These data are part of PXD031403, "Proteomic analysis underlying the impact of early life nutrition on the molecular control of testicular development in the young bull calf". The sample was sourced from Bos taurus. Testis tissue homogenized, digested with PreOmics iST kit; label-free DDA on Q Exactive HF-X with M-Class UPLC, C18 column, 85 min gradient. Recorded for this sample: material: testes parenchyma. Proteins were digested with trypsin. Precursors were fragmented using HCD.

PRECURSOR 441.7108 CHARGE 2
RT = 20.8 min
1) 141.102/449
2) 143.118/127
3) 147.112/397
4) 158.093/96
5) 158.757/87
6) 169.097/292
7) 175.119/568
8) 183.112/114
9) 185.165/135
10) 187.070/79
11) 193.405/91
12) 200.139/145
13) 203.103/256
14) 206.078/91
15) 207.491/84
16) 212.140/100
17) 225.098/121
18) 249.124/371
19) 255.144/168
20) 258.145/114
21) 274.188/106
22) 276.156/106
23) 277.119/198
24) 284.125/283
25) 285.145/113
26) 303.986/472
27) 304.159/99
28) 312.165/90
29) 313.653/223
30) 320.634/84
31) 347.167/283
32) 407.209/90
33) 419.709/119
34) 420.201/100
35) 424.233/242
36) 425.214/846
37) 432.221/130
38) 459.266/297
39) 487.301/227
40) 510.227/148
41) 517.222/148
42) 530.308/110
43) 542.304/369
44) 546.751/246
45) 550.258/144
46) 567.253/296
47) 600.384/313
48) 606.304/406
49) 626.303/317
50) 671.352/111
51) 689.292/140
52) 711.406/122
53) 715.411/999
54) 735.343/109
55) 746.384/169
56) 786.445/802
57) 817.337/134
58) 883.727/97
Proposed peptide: FEM[+15.9949]GQVR, 0.99
Modified residues: oxidation on M3
Chemical formula: C37H59N11O12S
Error: +0.6 ppm
Share of listed intensity explained: 20%
Bonds covered: 5 of 6
Protein match: Procollagen-lysine,2-oxoglutarate 5-dioxygenase 1 (PLOD1, O77588)
Location: 220-226
Organism: Bos taurus
Fragment ions: y1-NH3 = 158.093 | y1 = 175.119 | a2 = 249.124 | y2 = 274.188 | b2 = 277.119 | y4 = 459.266 | y5-CH4SO = 542.304 | y5 = 606.304 | y6-CH4SO = 671.352 | y6 = 735.343